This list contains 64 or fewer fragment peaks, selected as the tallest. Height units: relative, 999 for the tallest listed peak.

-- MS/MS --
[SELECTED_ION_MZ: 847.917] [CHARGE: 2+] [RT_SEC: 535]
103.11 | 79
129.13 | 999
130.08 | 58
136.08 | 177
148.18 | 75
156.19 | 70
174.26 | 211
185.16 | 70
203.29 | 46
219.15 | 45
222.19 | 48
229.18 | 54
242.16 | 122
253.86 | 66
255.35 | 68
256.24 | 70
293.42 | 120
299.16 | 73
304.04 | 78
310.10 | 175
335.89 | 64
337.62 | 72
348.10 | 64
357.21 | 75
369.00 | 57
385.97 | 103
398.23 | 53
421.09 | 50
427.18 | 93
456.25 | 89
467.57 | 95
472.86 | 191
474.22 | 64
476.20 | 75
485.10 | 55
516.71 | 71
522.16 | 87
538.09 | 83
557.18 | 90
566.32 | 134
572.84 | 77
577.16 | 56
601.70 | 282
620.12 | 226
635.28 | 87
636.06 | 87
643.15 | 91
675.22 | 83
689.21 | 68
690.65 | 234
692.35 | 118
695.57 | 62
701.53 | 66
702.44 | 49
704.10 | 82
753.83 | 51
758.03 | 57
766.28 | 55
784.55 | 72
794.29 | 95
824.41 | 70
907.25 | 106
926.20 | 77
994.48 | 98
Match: SEKEQVSISSFYYK
Posterior probability: 99%
Modifications: none | Calculated monoisotopic mass: 1693.8199 Da | Share of listed intensity explained: 31% | Bonds covered: 6 of 13 | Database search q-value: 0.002 | Residues the ladder does not order: S1-E4, Q5-V6, F11-Y12, Y13-K14
Ion assignments: 310.10 -> y2+, 620.12 -> y4+, 794.29 -> y6+, 907.25 -> y7+, 994.48 -> y8+, 474.22 -> b4+, 129.13 -> y1-H2O+, 689.21 -> y5-H2O+, 456.25 -> b4-H2O+ or y3-NH3+, 136.08 -> immonium Y

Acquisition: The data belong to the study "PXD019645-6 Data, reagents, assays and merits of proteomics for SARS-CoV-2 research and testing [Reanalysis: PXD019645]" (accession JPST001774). Digestion was done with trypsin. The data come from Orbitrap Fusion Lumos. Fragment m/z values are accurate only to about 0.5.